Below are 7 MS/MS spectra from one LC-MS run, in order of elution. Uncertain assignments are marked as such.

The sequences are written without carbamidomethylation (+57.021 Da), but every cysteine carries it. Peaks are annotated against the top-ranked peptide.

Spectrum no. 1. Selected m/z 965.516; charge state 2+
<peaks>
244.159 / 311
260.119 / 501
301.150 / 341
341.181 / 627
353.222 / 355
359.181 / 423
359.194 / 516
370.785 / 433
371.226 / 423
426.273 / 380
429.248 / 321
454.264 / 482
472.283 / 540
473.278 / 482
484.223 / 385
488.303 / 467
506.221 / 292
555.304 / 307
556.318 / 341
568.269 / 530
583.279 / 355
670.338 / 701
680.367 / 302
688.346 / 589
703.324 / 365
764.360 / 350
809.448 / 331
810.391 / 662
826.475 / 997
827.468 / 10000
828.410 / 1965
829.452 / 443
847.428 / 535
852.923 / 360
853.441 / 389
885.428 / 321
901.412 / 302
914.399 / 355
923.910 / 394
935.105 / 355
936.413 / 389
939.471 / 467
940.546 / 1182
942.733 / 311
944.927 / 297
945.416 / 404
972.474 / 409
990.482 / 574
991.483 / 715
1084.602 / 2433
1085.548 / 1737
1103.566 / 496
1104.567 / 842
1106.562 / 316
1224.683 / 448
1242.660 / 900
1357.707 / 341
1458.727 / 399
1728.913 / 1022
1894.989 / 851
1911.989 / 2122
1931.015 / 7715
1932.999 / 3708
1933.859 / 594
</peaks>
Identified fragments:
| m/z | ion |
|---|---|
| 488.303 | y4+ |
| 827.468 | y8+ |
| 940.546 | y9+ +L |
| 1084.602 | y11+ +GS |
| 1242.660 | y13+ +GT |
| 1357.707 | y14+ +D |
| 1458.727 | y15+ +T |
| 359.194 | b4+ |
| 472.283 | b5+ +I |
| 688.346 | b7+ +TD |
| 990.482 | b11+ |
| 1103.566 | b12+ +L |
| 1224.683 | y13-H2O+ |
| 341.181 | b4-H2O+ |
| 454.264 | b5-H2O+ |
| 555.304 | b6-H2O+ |
| 670.338 | b7-H2O+ |
| 828.410 | b9-H2O+ |
| 885.428 | b10-H2O+ |
| 972.474 | b11-H2O+ |
| 1085.548 | b12-H2O+ |
| 991.483 | b11+ 13C |
Plausible peptides:
#1 VTGTITDGTGSLPGANVQ(deam)IK, 0.60
#2 VTGTITDGTGSLPGAN(deam)VQIK, 0.15
Same sequence; the site is what is uncertain.

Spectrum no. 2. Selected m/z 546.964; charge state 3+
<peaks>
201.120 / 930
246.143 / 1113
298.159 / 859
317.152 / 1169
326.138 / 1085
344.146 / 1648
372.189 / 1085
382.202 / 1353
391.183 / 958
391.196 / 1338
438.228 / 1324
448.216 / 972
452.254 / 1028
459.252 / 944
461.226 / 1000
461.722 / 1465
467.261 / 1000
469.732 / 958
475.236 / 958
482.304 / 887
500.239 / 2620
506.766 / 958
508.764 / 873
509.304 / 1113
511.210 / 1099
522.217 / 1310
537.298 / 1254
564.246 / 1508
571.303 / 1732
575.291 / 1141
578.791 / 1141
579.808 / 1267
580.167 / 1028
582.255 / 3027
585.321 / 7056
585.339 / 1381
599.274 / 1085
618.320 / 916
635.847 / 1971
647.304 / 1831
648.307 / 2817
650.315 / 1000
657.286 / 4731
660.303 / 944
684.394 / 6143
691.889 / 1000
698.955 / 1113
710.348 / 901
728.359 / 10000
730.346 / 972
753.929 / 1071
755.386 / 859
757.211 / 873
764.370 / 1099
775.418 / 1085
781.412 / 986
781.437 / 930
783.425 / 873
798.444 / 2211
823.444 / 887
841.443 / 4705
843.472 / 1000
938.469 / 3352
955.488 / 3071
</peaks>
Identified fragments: none
Plausible peptides: unidentified

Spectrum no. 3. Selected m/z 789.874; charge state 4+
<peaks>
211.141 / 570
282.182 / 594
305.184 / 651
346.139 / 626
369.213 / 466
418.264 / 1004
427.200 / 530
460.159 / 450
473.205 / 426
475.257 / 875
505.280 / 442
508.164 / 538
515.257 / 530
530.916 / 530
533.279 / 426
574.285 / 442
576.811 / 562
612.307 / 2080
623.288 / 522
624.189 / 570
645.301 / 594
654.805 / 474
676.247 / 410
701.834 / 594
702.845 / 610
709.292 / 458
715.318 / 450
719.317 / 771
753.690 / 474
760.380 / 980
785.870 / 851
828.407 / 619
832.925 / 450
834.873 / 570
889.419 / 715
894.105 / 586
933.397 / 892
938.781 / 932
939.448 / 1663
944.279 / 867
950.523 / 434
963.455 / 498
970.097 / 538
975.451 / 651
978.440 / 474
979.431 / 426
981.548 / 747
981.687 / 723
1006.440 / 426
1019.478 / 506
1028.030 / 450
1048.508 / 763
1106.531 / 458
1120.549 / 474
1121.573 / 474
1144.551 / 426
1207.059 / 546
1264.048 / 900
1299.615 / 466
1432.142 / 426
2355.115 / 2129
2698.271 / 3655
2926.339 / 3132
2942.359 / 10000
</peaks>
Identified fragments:
| m/z | ion |
|---|---|
| 305.184 | y3+ +ASK |
| 418.264 | y4+ +L |
| 612.307 | y10++ |
| 832.925 | y14++ |
| 1028.030 | y17++ +FDK |
| 1120.549 | y19++ +GQ |
| 2355.115 | y20+ +N(deam) |
| 828.407 | y21+++ +Q |
| 2698.271 | y23+ +TN |
| 2942.359 | y25+ +ED |
Plausible peptides:
#1 TIEDTNQN(deam)GQFDKNDVLHYNYIDLASK, 0.65
#2 TIEDTN(deam)QNGQFDKNDVLHYNYIDLASK, 0.10
#3 TIEDTNQ(deam)NGQFDKNDVLHYNYIDLASK, 0.05
Same sequence; the site is what is uncertain.

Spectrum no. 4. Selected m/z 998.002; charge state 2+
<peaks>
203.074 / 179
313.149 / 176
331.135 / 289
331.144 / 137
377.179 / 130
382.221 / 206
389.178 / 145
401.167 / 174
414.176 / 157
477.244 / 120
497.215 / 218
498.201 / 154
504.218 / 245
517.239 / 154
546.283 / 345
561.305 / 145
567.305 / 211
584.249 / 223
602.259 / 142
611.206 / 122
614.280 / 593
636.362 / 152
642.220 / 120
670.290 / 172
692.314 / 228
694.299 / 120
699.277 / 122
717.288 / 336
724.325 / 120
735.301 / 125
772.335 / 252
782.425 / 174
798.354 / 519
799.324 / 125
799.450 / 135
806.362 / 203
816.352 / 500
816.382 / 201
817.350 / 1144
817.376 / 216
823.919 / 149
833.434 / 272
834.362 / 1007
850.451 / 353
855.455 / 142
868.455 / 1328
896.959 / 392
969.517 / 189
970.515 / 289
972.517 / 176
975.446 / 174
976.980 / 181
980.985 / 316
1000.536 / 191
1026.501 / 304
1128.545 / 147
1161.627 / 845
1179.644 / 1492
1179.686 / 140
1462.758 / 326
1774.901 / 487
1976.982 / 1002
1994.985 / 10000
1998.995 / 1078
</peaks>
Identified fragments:
| m/z | ion |
|---|---|
| 868.455 | y8+ |
| 969.517 | y9+ +T |
| 1179.644 | y11+ +PI |
| 896.959 | y17++ |
| 331.144 | b3+ +MAQ |
| 414.176 | b4+ +T(-h2o) |
| 602.259 | b6+ +TS |
| 717.288 | b7+ +D |
| 816.352 | b8+ +V |
| 1026.501 | b10+ +PI |
| 850.451 | y8-H2O+ |
| 1161.627 | y11-H2O+ |
| 1462.758 | y14-H2O+ |
| 823.919 | y16-H2O++ |
| 1774.901 | y17-H2O+ |
| 497.215 | b5-H2O+ |
| 498.201 | b5-NH3+ |
| 584.249 | b6-H2O+ |
| 699.277 | b7-H2O+ |
| 798.354 | b8-H2O+ |
| 799.324 | b8-NH3+ |
| 1994.985 | prec+ |
| 313.149 | internal QT(-h2o)T |
Plausible peptides:
#1 MAQT(-h2o)TSDVPITPAGVYSFK, 0.20
#2 MAQTT(-h2o)SDVPITPAGVYSFK, 0.15
Same sequence; the site is what is uncertain.

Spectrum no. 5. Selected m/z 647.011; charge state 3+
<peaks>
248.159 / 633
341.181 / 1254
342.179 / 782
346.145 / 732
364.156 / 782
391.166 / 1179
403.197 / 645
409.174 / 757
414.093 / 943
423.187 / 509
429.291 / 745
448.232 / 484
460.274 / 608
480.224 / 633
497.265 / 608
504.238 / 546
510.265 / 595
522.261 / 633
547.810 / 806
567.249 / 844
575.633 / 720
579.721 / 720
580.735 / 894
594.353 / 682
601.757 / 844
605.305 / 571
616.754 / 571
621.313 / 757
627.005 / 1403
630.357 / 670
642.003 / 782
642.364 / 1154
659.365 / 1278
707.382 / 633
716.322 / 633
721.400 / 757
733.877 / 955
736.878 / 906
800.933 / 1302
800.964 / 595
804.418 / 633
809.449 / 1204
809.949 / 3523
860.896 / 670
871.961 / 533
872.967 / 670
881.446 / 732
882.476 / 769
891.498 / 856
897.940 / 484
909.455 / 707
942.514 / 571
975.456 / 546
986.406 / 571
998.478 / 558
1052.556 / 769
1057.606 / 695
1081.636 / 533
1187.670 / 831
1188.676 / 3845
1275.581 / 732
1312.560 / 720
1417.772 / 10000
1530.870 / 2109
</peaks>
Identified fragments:
| m/z | ion |
|---|---|
| 248.159 | y2+ +TK |
| 510.265 | y4+ +FD |
| 1187.670 | y10+ |
| 594.353 | y10++ |
| 1417.772 | y12+ +TQ(deam) |
| 1530.870 | y13+ +L |
| 809.449 | y14++ +S |
| 409.174 | b4+ |
| 522.261 | b5+ +L |
| 800.933 | y14-NH3++ |
| 882.476 | y15-NH3++ |
| 391.166 | b4-H2O+ |
| 504.238 | b5-H2O+ |
| 605.305 | b6-H2O+ |
Plausible peptides:
#1 GTYSLTQ(deam)PTIRPIFDTK, 0.55

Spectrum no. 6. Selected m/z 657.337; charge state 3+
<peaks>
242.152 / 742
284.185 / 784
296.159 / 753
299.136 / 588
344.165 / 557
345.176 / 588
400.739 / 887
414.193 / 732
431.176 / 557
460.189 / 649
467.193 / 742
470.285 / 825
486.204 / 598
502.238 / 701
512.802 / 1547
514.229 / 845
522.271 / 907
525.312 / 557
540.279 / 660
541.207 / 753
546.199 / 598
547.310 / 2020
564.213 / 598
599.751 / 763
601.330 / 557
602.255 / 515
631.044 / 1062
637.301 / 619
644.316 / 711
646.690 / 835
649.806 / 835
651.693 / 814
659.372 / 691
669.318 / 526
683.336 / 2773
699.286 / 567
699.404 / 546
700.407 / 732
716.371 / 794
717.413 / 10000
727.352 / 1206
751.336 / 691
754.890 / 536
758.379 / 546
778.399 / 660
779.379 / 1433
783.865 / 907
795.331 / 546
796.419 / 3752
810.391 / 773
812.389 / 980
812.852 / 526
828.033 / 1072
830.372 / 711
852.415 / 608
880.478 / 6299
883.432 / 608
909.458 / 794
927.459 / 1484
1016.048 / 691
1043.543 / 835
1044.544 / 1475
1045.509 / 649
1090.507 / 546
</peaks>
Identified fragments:
| m/z | ion |
|---|---|
| 547.310 | y5+ |
| 717.413 | y7+ +GI |
| 880.478 | y8+ +Y |
| 1043.543 | y9+ +Y |
| 522.271 | y9++ |
| 683.336 | b7+ |
| 796.419 | b8+ +L |
| 927.459 | b9+ +M |
| 699.404 | y7-H2O+ |
| 909.458 | b9-H2O+ |
| 514.229 | internal PGDLM |
Plausible peptides:
#1 VVTNPGDLMYYGIDATIK, 0.90
Monoisotopic mass: 1968.9867 Da
Explained intensity: 43%
Protein's organism: Flavobacterium johnsoniae
Termini: one end was not made by the enzyme

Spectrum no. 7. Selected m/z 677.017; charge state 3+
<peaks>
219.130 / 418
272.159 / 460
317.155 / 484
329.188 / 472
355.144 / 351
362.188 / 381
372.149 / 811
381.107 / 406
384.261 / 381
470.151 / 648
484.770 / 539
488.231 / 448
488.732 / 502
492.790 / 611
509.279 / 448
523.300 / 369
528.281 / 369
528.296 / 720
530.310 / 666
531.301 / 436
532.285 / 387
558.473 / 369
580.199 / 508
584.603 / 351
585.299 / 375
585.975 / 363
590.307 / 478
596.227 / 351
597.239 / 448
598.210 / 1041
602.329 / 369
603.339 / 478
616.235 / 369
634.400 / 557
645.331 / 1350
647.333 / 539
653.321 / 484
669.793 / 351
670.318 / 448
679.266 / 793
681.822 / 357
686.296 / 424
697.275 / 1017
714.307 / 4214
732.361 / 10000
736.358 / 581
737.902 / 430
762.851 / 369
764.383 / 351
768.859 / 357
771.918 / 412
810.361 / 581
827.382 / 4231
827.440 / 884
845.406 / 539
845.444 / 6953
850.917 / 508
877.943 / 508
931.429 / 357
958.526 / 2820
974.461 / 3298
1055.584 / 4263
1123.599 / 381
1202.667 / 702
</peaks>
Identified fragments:
| m/z | ion |
|---|---|
| 530.310 | y5+ |
| 645.331 | y6+ +D |
| 732.361 | y7+ +S |
| 845.444 | y8+ +I |
| 958.526 | y9+ +I |
| 1055.584 | y10+ +P |
| 528.296 | y10++ |
| 1202.667 | y11+ +F |
| 372.149 | b4+ |
| 714.307 | b7+ +NEV |
| 827.382 | b8+ +I |
| 974.461 | b9+ +F |
| 827.440 | y8-H2O+ |
| 598.210 | b6-NH3+ |
| 697.275 | b7-NH3+ |
| 810.361 | b8-NH3+ |
Plausible peptides:
#1 N(deam)GAQNEVIFPIISDGNAIR, 0.55
#2 NGAQ(deam)NEVIFPIISDGNAIR, 0.25
#3 NGAQN(deam)EVIFPIISDGNAIR, 0.05
Same sequence; the site is what is uncertain.
Protein's organism: Flavobacterium johnsoniae

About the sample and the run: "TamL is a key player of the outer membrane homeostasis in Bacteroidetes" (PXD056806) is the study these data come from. The analysed material came from Flavobacterium johnsoniae. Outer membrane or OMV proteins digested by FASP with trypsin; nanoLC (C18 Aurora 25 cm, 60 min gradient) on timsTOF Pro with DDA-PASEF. Sample details: medium: CYE medium. The peptides result from digestion with trypsin. The peptides were measured on timsTOF Pro.